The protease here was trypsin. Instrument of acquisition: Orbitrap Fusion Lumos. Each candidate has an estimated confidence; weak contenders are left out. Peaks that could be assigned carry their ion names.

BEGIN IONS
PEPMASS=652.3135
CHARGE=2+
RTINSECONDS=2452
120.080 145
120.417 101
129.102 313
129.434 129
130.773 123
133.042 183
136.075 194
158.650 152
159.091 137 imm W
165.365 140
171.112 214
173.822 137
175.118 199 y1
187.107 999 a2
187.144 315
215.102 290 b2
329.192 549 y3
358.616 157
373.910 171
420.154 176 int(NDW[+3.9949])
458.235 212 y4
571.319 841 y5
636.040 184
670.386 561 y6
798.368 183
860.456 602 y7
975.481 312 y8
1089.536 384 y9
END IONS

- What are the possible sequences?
  DVNDW[+3.9949]VIEGPR
Confidence in the match: strong, 90%

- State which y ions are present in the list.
  y1, y3, y4, y5, y6, y7, y8 and y9.

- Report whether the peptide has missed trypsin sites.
  No, none.

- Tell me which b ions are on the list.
  b2.

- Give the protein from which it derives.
  NADH dehydrogenase subunit G (nuoG, A5FKK1), residues 280 to 290.